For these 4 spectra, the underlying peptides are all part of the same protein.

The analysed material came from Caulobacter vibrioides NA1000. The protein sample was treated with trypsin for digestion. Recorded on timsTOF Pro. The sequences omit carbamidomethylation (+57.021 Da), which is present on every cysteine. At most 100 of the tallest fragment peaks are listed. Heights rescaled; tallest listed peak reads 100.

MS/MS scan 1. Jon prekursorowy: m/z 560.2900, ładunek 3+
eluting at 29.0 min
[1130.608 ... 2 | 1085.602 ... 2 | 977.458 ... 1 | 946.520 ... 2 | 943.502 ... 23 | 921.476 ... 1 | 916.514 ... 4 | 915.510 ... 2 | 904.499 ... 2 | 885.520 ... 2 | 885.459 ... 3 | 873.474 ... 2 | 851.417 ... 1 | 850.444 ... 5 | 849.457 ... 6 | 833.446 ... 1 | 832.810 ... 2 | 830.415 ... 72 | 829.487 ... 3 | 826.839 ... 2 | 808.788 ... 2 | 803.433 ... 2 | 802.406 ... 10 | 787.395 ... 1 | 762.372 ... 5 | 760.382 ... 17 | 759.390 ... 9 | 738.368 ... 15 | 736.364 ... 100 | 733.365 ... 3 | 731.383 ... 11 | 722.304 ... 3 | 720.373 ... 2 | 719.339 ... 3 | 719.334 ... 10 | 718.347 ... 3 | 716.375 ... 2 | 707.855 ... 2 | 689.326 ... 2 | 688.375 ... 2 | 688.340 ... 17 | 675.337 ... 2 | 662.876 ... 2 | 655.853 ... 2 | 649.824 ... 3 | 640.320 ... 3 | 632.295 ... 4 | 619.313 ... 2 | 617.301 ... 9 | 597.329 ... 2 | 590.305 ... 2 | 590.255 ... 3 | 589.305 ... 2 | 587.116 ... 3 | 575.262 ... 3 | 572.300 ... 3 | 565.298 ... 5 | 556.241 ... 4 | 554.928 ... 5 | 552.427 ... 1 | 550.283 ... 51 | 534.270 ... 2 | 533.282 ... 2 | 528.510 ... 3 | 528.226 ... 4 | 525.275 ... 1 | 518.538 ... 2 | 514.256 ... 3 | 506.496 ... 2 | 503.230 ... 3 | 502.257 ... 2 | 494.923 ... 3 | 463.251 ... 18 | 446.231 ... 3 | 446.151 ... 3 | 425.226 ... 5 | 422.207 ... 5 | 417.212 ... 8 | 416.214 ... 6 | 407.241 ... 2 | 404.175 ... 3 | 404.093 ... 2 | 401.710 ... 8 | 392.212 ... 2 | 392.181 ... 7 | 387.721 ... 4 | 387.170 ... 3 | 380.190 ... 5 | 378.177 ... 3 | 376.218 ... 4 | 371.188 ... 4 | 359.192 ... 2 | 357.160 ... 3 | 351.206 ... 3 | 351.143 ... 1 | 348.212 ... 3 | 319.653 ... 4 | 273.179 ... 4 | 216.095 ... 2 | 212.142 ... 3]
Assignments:
376.218	y3 +QTK
463.251	y4 +S
550.283	y5 +S
736.364	y6 +W
849.457	y7 +I
425.226	y7++
617.301	b5
688.340	b6 +A
759.390	b7 +A
380.190	b7++
830.415	b8 +A
943.502	b9 +I
565.298	b10++ +W
359.192	y3-NH3
446.231	y4-NH3
718.347	y6-H2O
719.334	y6-NH3
416.214	y7-H2O++
371.188	b7-H2O++
589.305	a5
731.383	a7
915.510	a9
216.095	internal-SQ
404.175	internal-SSQT
Best match: YARPEAAAIWSSQTK (prob. 0.99)

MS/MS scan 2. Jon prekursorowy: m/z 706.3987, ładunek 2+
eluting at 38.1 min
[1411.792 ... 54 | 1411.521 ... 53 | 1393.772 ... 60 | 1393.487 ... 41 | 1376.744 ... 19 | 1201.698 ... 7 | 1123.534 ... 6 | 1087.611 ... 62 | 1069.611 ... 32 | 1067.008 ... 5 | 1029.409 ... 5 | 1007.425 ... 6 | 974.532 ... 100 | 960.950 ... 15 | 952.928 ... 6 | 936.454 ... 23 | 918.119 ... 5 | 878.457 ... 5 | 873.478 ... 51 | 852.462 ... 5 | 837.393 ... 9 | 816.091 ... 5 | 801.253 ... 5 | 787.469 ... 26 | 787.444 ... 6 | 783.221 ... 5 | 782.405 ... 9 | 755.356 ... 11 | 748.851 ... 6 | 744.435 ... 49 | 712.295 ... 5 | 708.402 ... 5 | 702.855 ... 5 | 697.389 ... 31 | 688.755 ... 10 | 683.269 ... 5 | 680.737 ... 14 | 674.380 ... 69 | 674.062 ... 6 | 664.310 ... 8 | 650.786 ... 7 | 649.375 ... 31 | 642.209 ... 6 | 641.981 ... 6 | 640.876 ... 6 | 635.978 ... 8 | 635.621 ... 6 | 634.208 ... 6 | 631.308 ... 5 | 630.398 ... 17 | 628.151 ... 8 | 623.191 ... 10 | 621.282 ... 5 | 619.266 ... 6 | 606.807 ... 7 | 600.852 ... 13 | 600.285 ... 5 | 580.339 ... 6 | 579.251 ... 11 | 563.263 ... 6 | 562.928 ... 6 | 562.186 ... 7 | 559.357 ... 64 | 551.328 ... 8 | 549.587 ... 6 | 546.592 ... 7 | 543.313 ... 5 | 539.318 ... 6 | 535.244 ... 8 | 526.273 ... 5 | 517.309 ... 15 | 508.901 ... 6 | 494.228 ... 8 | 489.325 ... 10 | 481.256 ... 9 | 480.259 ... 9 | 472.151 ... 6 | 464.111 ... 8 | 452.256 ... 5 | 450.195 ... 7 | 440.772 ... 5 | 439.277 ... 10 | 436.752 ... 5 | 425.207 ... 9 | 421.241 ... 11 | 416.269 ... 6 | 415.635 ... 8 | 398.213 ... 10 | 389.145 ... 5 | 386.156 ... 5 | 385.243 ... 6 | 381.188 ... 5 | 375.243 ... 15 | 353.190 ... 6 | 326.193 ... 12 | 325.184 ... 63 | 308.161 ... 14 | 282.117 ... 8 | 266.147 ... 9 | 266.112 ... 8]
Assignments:
517.309	y5
630.398	y6 +L
744.435	y7 +N
873.478	y8 +E
974.532	y9 +T
1087.611	y10 +L
600.852	y11++ +I
649.375	y12++ +P
325.184	b3 +NPI
539.318	b5 +LT
782.405	b7 +EN
1069.611	y10-H2O
308.161	b3-NH3
421.241	b4-NH3
878.457	b8-NH3
697.389	precursor-H2O++
1411.792	precursor
385.243	internal-LTGL
Best match: NPILTENLTGLAR (prob. 0.99)
Likely interfering peptide: VSGHVVNAGDGQHEHPTQALLDALSIR (4+, m/z 706.11): b4 381.188, b5 480.259, y5 559.357, y6 674.380, y7 787.469, b10 936.454

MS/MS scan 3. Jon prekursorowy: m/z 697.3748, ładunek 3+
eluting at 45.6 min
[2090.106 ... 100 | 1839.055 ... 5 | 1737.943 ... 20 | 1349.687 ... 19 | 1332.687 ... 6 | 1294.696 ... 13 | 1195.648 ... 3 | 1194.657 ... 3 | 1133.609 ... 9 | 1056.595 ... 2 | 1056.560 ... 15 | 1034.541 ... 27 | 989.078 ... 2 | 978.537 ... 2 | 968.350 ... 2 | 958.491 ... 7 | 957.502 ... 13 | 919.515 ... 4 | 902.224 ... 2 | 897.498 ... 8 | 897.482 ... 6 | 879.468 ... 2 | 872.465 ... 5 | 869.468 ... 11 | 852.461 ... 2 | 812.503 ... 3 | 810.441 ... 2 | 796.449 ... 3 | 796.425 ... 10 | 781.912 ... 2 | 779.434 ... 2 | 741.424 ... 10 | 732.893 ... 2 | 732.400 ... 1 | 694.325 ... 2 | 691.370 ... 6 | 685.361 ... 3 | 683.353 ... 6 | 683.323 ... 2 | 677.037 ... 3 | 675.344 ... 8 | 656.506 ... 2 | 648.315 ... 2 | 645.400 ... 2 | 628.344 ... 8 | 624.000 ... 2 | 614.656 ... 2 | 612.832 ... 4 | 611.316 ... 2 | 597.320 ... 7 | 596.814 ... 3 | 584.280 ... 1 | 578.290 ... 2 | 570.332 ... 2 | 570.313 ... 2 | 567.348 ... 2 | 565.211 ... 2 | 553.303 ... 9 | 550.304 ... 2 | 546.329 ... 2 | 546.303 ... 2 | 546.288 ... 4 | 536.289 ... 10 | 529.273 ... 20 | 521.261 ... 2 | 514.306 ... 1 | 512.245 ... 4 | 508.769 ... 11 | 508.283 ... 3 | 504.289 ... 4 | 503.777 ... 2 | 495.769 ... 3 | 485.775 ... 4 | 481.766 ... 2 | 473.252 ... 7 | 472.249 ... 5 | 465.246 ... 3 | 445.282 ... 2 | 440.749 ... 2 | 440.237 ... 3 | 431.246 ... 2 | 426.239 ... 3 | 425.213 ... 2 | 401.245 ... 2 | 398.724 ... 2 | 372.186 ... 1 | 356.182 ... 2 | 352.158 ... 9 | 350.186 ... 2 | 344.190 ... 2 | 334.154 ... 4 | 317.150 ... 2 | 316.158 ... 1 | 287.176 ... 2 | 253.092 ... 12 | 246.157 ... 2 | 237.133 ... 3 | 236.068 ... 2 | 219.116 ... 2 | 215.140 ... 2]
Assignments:
246.157	y2 +AR
472.249	y4 +PE
529.273	y5 +G
628.344	y6 +V
741.424	y7 +I
957.502	y9 +SE
1056.560	y10 +V
597.320	y11++ +H
1294.696	y12 +T
919.515	y17++
253.092	b2 +HD
352.158	b3 +V
465.246	b4 +I
536.289	b5 +A
683.353	b6 +F
796.425	b7 +L
398.724	b7++
897.482	b8 +T
1034.541	b9 +H
1133.609	b10 +V
1349.687	b12 +SE
675.344	b12++
958.491	b18++
512.245	y5-NH3
611.316	y6-NH3
852.461	y8-H2O
334.154	b3-H2O
879.468	b8-H2O
440.237	b8-H2O++
508.769	b9-H2O++
691.370	precursor-H2O+++
2090.106	precursor
215.140	internal-LT
237.133	internal-HV
425.213	internal-THVS
445.282	internal-IAFL
Best match: HDVIAFLTHVSEIVGPEAR (prob. 0.99)

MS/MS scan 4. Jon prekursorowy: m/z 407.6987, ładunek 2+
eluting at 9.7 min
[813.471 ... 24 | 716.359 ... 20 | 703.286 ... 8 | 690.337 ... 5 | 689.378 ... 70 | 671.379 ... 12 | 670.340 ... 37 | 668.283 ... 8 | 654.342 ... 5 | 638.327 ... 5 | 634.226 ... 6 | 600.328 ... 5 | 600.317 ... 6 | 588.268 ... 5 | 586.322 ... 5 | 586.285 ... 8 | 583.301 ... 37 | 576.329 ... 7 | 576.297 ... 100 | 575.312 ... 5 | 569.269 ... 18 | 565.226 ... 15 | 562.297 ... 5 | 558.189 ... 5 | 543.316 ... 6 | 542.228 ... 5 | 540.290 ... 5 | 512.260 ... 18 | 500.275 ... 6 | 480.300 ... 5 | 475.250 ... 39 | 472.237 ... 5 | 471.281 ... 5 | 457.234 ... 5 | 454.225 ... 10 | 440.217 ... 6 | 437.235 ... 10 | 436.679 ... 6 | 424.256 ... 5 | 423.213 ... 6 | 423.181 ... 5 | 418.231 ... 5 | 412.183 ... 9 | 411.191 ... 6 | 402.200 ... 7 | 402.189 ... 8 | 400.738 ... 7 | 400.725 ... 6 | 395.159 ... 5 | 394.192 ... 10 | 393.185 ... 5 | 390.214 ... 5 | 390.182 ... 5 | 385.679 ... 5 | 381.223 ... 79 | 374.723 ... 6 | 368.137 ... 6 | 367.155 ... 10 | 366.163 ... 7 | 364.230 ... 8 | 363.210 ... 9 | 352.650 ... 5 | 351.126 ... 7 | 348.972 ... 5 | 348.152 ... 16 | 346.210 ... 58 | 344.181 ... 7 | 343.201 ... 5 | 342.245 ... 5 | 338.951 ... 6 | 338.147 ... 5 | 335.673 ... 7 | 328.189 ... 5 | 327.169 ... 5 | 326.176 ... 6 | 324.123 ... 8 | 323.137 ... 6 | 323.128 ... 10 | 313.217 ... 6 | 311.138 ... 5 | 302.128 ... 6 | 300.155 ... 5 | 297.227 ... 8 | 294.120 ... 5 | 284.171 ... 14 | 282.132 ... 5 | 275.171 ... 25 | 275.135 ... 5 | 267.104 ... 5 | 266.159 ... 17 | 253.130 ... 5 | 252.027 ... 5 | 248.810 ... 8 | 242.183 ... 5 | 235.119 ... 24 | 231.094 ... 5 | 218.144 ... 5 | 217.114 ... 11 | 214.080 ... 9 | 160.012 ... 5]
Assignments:
284.171	y2 +HK
381.223	y3 +P
512.260	y4 +M
583.301	y5 +A
670.340	y6 +S
335.673	y6++
668.283	b7
266.159	y2-H2O
363.210	y3-H2O
214.080	b3-H2O
Best match: GSSAMPHK (prob. 0.99)

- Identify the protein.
  Adenylosuccinate lyase (CCNA_02572, A0A0H3CCG5).

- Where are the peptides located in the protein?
  YARPEAAAIWSSQTK (5-19), HDVIAFLTHVSEIVGPEAR (71-89), GSSAMPHK (264-271), NPILTENLTGLAR (273-285).

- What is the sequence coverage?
  The coverage comes to 55 of 436 residues, or 13%.